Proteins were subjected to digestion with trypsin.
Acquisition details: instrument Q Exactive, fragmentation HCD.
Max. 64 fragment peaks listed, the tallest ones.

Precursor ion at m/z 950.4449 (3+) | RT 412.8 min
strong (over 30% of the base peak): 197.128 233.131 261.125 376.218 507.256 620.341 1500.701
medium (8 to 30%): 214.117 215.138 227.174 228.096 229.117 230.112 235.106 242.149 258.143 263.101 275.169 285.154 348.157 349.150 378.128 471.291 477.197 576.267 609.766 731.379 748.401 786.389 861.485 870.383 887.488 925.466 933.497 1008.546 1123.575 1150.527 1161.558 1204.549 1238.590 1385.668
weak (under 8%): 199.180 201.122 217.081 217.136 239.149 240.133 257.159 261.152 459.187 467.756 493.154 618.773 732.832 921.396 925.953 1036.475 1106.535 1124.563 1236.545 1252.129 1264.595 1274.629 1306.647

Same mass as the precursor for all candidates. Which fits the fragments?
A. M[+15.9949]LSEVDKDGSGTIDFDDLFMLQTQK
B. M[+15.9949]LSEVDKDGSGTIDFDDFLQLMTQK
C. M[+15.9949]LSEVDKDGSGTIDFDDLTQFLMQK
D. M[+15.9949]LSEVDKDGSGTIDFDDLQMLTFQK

B, namely M[+15.9949]LSEVDKDGSGTIDFDDFLQLMTQK.

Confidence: firm, 99%
Fragment ions: 275.169 -> y2 +QK, 376.218 -> y3 +T, 507.256 -> y4 +M, 620.341 -> y5 +L, 748.401 -> y6 +Q, 861.485 -> y7 +L, 1008.546 -> y8 +F, 1123.575 -> y9 +D, 1238.590 -> y10 +D, 1385.668 -> y11 +F, 1500.701 -> y12 +D, 261.125 -> b2 +M[+15.9949]L, 348.157 -> b3 +S, 477.197 -> b4 +E, 576.267 -> b5 +V, 1236.545 -> b12, 618.773 -> b12^2, 732.832 -> b14^2 +ID, 921.396 -> b17^2 +FDD, 257.159 -> y2-H2O, 258.143 -> y2-NH3, 731.379 -> y6-NH3, 1106.535 -> y9-NH3, 197.128 -> b2-CH4SO, 459.187 -> b4-H2O, 609.766 -> b12-H2O^2, 233.131 -> a2, 201.122 -> int. LS, 215.138 -> int. TI, 217.081 -> int. SE, 229.117 -> int. EV, 230.112 -> int. TQ, 235.106 -> int. DF-CO, 242.149 -> int. LQ, 263.101 -> int. DF, 378.128 -> int. DFD, 493.154 -> int. DFDD